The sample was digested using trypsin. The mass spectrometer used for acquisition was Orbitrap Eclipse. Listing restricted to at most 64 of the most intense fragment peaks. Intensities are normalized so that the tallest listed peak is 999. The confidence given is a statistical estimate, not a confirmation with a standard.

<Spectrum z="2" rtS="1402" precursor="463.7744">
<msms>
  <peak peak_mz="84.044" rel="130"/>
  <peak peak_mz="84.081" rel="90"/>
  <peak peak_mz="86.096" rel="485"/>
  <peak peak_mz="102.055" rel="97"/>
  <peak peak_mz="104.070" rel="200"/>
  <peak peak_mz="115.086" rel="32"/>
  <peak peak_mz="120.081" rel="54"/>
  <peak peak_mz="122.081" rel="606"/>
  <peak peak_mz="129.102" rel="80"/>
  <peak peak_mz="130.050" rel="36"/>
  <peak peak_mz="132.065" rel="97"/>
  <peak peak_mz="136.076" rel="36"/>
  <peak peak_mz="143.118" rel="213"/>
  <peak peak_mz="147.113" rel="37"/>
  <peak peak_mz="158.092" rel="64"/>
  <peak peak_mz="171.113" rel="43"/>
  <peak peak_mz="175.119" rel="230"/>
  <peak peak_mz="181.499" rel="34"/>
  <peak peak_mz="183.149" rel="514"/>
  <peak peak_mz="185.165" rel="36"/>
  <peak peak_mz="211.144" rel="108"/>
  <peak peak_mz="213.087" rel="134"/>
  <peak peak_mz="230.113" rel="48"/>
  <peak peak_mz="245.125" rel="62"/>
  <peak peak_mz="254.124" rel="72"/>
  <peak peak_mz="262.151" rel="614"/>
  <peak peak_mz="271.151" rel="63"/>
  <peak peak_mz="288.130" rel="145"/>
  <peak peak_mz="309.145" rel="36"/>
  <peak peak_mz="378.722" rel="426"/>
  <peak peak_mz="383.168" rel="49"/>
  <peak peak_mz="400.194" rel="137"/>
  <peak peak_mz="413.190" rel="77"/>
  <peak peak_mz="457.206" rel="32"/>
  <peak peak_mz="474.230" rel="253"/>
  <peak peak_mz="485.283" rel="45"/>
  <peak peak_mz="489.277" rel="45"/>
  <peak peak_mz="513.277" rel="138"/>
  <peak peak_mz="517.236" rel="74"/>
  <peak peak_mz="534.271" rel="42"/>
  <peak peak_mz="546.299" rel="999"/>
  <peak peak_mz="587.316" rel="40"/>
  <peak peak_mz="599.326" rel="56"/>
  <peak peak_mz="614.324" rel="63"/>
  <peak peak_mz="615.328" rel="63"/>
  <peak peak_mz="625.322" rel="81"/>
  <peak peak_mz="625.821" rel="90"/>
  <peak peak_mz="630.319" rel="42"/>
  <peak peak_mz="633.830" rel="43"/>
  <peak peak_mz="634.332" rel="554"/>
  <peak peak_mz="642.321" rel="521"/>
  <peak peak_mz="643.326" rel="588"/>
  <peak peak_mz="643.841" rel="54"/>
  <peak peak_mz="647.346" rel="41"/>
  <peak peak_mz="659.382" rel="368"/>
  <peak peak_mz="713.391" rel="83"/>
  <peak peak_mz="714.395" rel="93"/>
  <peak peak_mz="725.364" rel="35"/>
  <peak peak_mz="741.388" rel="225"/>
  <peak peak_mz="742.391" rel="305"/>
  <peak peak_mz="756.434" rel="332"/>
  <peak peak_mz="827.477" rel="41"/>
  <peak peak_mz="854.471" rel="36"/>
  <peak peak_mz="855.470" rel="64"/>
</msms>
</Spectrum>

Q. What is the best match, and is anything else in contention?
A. AVPIGSQVR
Confidence in the match: very strong

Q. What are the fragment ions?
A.
175.119 y1
489.277 y4
546.299 y5
659.382 y6
756.434 y7
378.722 y7++
171.113 b2
158.092 y1-NH3
143.118 a2
84.044 imm(Q-NH3)
86.096 imm(L/I)